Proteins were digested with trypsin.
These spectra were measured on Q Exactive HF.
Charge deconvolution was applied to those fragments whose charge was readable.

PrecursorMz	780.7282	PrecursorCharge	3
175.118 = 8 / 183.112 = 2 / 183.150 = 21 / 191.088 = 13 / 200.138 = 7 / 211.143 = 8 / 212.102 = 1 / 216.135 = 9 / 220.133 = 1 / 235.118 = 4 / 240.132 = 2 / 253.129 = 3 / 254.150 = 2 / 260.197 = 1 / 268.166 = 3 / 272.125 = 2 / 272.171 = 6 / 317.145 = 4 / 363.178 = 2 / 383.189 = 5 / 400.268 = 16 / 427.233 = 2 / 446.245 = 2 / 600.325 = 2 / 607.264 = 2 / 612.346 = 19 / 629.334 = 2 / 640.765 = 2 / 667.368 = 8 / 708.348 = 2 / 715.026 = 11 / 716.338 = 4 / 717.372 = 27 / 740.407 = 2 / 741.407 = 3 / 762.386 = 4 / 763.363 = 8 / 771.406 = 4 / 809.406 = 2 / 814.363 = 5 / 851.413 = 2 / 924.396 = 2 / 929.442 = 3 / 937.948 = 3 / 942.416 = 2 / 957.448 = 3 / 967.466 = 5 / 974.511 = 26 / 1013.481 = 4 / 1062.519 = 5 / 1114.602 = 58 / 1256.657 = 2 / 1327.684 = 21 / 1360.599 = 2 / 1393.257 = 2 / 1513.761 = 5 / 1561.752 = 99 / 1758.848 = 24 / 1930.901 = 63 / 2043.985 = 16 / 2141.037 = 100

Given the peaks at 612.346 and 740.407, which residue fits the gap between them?
The separation is 128.061, consistent with glutamine (Q) at residue mass 128.059.

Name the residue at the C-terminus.
R, that is, arginine.

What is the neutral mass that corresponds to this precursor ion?
M = (m/z − 1.00728) × 3 = 2339.163 Da.

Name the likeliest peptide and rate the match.
AKPIGDGSTADAGPQPHQPDKPR, very strong, 99%

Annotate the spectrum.
y1: 175.118
y2: 272.171
y3: 400.268
y5: 612.346
y6: 740.407
y8: 974.511
y10++: 600.325
y11: 1256.657
y12: 1327.684
y14: 1513.761
y16++: 851.413
y17: 1758.848
y19: 1930.901
y20: 2043.985
y21: 2141.037
b2: 200.138
b11: 1013.481
y19-NH3++: 957.448
y21-NH3++: 1062.519
b2-NH3: 183.112
b9-H2O: 809.406
int PI-CO: 183.150
int PI: 211.143
int PH: 235.118
int PIG: 268.166
int GSTA: 317.145
int QPH: 363.178
int PIGD: 383.189